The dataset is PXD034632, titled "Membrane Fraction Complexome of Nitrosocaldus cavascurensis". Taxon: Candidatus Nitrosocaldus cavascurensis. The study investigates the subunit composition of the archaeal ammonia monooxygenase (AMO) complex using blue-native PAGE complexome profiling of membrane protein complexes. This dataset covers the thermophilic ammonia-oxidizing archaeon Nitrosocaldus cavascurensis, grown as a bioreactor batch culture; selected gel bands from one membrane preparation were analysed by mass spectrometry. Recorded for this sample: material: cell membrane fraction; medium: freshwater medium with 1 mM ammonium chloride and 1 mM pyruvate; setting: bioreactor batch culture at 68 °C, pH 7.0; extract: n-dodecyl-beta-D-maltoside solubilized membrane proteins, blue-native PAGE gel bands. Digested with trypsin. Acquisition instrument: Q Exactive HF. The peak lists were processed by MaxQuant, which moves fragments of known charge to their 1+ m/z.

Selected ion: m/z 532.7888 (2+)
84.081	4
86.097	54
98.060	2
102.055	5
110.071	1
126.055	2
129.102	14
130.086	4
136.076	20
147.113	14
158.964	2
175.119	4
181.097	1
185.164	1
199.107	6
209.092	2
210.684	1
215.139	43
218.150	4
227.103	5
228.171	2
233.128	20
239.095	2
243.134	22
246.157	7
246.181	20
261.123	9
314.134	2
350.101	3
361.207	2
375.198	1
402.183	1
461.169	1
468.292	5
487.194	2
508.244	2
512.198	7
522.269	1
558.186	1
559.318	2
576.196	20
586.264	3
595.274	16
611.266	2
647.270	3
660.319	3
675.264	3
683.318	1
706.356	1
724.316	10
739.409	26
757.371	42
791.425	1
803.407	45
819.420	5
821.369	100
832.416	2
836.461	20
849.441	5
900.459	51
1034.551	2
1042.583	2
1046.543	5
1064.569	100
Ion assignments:
84.081,imm(K-NH3)
86.097,imm(L/I)
102.055,imm(E)
175.119,y1
199.107,b2-NH3
246.157,y2
375.198,y3
791.425,a7
819.420,b7
832.416,y7-NH3
849.441,y7
1064.569,p
Match: SKPIIEEAR plus a sodium ion in place of a proton (+21.982 Da), site not determined
Conf.: 0.35
Other possibilities: another sequence or form 0.65